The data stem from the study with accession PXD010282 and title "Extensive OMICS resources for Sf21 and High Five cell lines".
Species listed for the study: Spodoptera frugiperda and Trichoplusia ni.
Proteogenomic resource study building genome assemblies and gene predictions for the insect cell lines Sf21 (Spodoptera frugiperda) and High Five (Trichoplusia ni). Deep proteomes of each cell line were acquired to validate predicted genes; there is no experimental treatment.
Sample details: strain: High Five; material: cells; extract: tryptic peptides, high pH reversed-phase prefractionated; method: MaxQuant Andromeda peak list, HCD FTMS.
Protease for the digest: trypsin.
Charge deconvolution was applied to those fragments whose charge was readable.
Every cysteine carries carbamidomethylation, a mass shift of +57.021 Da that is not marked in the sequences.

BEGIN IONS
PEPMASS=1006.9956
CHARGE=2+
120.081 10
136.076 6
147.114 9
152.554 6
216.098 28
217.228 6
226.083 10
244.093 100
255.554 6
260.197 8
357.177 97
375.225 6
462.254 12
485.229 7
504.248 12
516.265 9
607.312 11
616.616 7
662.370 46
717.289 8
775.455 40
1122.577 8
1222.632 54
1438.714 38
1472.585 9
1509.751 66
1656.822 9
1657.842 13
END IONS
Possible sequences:
  NELFASETCSVISLSDIK, 99%
Modifications: only the fixed ones; Elemental formula: C86H141N21O32S; Error: -0.3 ppm; Matched intensity: 85%; Bonds covered: 11 of 17; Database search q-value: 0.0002
Fragment annotation:
y1 147.114
y2 260.197
y3 375.225
y4 462.254
y6 662.370
y7 775.455
y11 1222.632
y13 1438.714
y14 1509.751
y15 1656.822
b2 244.093
b3 357.177
b4 504.248
b2-H2O 226.083
a2 216.098
Imm-F 120.081